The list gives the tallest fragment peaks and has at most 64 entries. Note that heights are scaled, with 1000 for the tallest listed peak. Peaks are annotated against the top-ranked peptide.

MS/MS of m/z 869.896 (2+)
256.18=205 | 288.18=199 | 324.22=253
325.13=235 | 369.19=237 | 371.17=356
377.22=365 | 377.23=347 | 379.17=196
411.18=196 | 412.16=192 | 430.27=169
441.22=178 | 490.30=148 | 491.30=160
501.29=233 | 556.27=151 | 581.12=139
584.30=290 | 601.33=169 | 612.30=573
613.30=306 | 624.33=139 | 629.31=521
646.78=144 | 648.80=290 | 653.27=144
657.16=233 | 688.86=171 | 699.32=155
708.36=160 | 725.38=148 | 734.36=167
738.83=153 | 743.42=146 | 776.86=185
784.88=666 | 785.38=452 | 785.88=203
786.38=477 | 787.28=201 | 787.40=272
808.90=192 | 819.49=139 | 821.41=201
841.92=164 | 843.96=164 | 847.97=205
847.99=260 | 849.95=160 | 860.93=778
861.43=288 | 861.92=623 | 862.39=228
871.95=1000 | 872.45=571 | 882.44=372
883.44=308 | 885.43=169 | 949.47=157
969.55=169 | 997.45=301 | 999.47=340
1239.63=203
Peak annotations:
y3 377.22
y4 490.30
y5 653.27
y7 882.44
y8 997.45
y10 1239.63
y12^2+ 734.36
y13^2+ 784.88
b6 629.31
b4-17 369.19
b6-17 612.30
b7-17 725.38
a6 601.33
parent-18^2+ 860.93
b6-17 iso1 613.30
Interpretation: AVTNNELDDNYLDSR 99%
Modifications: none
Elemental formula: C71H111N21O30
Intensity explained: 29%
Taxon: Saccharomyces cerevisiae
Measured neutral mass: 1737.777 Da
Peptide ends: one end was not made by the enzyme

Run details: The material is from Saccharomyces cerevisiae. Vacuoles isolated from stationary-phase yeast cells; label-free LC-MS/MS acquired on Orbitrap Eclipse and timsTOF Pro for cross-validation. Cleaved with trypsin. MS2 resolution: low (0.5 m/z tolerance).